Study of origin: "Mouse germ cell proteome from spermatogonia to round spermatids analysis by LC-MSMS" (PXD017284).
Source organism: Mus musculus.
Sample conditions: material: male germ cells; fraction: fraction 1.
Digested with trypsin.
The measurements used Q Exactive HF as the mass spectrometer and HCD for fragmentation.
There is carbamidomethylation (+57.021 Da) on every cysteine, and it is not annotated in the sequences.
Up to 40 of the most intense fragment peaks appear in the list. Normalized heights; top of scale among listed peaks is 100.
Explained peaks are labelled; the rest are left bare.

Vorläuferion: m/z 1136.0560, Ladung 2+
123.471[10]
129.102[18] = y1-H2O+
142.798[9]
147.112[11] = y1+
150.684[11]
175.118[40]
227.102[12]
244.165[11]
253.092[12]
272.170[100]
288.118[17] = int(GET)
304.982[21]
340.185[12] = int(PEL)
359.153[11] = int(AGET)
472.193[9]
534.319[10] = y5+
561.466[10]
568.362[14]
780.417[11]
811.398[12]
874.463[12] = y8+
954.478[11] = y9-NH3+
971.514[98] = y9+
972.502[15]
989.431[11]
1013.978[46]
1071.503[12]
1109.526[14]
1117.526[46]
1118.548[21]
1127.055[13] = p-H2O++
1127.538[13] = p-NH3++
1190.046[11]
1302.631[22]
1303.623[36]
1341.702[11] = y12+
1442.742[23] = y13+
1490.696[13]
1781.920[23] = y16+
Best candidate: MAGETPELTLEQPPQDASTKK
Confidence in the match: 90%
PTMs: none
Molecular formula: C96H159N25O36S
Error: -5.5 ppm
Intensity explained: 35%
Backbone bonds with an ion: 7 of 20
Observed mass: 2270.097 Da
Stretches of unproven order: M1-T5, P6-L8, L10-Q12, P14-D16, A17-K20